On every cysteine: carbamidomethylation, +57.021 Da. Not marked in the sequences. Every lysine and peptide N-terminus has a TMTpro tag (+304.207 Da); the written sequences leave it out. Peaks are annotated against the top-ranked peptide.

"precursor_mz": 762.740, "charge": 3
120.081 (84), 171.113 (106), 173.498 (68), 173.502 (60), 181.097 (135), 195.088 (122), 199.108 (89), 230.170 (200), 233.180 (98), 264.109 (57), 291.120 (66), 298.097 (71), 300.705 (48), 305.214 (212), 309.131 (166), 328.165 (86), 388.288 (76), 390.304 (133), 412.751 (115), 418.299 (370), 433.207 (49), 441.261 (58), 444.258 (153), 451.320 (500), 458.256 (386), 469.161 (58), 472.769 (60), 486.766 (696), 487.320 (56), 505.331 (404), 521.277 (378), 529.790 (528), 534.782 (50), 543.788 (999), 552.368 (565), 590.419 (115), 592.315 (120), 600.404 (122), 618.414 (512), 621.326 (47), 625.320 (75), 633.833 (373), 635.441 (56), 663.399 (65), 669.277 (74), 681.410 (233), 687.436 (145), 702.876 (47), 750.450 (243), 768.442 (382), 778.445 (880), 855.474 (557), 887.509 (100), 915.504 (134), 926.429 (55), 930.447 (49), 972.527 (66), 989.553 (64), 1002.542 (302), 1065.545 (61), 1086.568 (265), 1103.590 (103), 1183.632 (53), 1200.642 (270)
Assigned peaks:
m/z 451.320: y1+
m/z 552.368: y2+
m/z 681.410: y3+
m/z 768.442: y4+
m/z 855.474: y5+
m/z 1002.542: y6+
m/z 1103.590: y7+
m/z 1200.642: y8+
m/z 418.299: b1+
m/z 505.331: b2+
m/z 618.414: b3+
m/z 778.445: b4+
m/z 915.504: b5+
m/z 458.256: b5++
m/z 972.527: b6+
m/z 486.766: b6++
m/z 1086.568: b7+
m/z 543.788: b7++
m/z 592.315: b8++
m/z 663.399: y3-H2O+
m/z 487.320: b2-H2O+
m/z 600.404: b3-H2O+
m/z 534.782: b7-H2O++
m/z 633.833: b9-H2O++
m/z 390.304: a1+
m/z 590.419: a3+
m/z 750.450: a4+
m/z 887.509: a5+
m/z 171.113: internal PT-CO
m/z 181.097: internal PT-H2O
m/z 195.088: internal HG
m/z 199.108: internal PT
m/z 298.097: internal CH
m/z 309.131: internal HGN
m/z 433.207: internal PTFS
m/z 469.161: internal CHGN
m/z 120.081: immonium F
m/z 305.214: whole tag
Proposed peptide: ISLCHGNPTFSSETK
Match confidence: confident, 99%
Alternatives: n/a
Theoretical neutral mass: 2285.1971 Da
Matched intensity: 78%
Backbone bonds with an ion: 14 of 14
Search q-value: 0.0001
Measured neutral mass: 2285.198 Da

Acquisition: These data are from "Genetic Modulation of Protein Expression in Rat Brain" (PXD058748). Taxonomy: Rattus norvegicus. Conditions of this sample: material: whole brain. The proteins underwent trypsin digestion. Which instrument and fragmentation? Orbitrap Fusion and HCD.